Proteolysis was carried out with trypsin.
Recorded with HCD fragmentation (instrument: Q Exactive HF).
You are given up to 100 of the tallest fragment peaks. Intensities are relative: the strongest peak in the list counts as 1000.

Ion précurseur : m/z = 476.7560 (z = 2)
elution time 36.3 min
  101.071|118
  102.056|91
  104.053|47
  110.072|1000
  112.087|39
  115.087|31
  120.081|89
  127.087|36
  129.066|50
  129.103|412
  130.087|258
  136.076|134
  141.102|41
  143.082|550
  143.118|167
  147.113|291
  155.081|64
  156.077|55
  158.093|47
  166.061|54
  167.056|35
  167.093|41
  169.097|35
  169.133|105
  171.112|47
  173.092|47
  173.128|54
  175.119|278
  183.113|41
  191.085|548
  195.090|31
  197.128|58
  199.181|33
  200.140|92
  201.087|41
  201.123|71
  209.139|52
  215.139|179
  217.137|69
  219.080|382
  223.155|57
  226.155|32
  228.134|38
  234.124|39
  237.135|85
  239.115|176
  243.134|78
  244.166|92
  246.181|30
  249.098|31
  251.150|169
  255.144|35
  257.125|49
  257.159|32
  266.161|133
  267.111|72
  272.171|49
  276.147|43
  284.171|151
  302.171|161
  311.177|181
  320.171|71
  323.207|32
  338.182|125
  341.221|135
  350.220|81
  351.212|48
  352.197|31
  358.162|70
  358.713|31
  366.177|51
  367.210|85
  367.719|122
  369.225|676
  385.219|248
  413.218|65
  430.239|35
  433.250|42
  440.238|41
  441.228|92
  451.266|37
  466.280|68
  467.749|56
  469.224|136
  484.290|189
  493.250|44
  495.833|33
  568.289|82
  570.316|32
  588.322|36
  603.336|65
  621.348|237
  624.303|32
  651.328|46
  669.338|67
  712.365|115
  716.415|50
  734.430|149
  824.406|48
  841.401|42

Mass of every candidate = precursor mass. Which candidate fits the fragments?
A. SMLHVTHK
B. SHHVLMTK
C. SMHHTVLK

SMLHVTHK, candidate A.

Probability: 99%
Interpreted peaks:
* 147.11 = y1
* 284.17 = y2
* 385.22 = y3
* 484.29 = y4
* 621.35 = y5
* 311.18 = y5(2+)
* 734.43 = y6
* 367.72 = y6(2+)
* 219.08 = b2
* 469.22 = b4
* 568.29 = b5
* 669.34 = b6
* 129.10 = y1-H2O
* 130.09 = y1-NH3
* 266.16 = y2-H2O
* 367.21 = y3-H2O
* 466.28 = y4-H2O
* 603.34 = y5-H2O
* 302.17 = y5-H2O(2+)
* 716.42 = y6-H2O
* 358.71 = y6-H2O(2+)
* 651.33 = b6-H2O
* 191.09 = a2
* 441.23 = a4
* 467.75 = prec-H2O(2+)
* 173.13 = int(VT-CO)
* 183.11 = int(VT-H2O)
* 201.12 = int(VT)
* 209.14 = int(HV-CO)
* 223.16 = int(LH-CO)
* 237.14 = int(HV)
* 239.12 = int(TH)
* 251.15 = int(LH)
* 320.17 = int(HVT-H2O)
* 338.18 = int(HVT)
* 350.22 = int(LHV)
* 451.27 = int(LHVT)
* 104.05 = immonium M
* 110.07 = immonium H